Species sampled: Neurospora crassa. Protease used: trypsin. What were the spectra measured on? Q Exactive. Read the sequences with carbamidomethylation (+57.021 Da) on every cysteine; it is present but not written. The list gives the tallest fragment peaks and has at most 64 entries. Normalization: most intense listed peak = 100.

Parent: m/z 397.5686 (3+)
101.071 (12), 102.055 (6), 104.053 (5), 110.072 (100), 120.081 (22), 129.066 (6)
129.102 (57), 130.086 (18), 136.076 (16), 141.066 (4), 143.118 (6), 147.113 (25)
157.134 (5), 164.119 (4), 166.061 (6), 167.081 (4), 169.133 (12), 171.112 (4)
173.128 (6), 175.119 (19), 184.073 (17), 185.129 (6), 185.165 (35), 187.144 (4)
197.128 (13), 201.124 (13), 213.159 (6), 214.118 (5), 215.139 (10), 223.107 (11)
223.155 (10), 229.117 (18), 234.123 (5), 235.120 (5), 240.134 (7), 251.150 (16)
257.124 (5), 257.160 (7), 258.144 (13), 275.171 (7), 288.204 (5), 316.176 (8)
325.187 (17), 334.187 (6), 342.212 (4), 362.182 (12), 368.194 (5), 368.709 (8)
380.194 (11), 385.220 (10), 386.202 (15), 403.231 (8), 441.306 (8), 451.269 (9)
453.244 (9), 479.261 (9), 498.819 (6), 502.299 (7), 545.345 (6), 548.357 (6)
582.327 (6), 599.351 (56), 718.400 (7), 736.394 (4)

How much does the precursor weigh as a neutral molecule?
Result 1189.684 Da; calc: (m/z − 1.00728) × 3.

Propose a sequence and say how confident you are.
1) IVELHPVQQK [99%]

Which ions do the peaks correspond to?
- immonium Q, 101.071
- immonium E, 102.055
- immonium H, 110.072
- y1-H2O, 129.102
- y1-NH3, 130.086
- y1, 147.113
- a2, 185.165
- b2, 213.159
- y2-H2O, 257.160
- y2-NH3, 258.144
- y2, 275.171
- internal PVQ, 325.187
- internal HPV, 334.187
- internal ELH-H2O, 362.182
- y6++, 368.709
- internal ELH, 380.194
- y3-H2O, 385.220
- y3-NH3, 386.202
- y3, 403.231
- internal PVQQ, 453.244
- internal VELH, 479.261
- y4, 502.299
- y5-NH3, 582.327
- y5, 599.351